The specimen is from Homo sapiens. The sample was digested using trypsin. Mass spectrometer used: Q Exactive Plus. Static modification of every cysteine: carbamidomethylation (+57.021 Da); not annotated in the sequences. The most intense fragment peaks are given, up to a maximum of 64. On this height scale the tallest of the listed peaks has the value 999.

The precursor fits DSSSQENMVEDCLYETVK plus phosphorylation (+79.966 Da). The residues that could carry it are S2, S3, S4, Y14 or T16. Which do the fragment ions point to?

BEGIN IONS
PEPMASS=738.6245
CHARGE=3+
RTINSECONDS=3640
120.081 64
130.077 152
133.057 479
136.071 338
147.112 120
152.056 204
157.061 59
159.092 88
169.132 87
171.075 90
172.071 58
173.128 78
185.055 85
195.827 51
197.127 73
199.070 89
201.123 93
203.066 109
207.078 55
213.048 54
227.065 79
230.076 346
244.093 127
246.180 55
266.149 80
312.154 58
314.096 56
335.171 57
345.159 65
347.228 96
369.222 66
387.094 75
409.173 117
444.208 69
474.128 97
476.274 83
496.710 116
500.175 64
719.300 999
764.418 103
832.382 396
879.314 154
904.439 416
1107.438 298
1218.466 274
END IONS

y3 at 347.228 and y4 at 476.274: consistent with Y14, not with T16. Localization to Y14 is in line with y5 at 719.300, y6 at 832.382 and b8 at 879.314; localization to S4 is not. The ion evidence from y5 at 719.300, y6 at 832.382 and b8 at 879.314 matches a modified Y14 and not a modification on S3. Modification site Y14, peptide DSSSQENMVEDCLY(+79.97)ETVK.

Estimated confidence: very strong, 99%
Fragment annotation: 147.112 y1, 246.180 y2, 347.228 y3, 476.274 y4, 719.300 y5, 832.382 y6, 496.710 y7(2+), 203.066 b2, 879.314 b8, 1218.466 y9-H2O, 185.055 b2-H2O, 1107.438 precursor(2+), 173.128 int. TV-CO, 201.123 int. TV, 244.093 int. EN, 345.159 int. NMV, 474.128 int. Y(+79.97)ET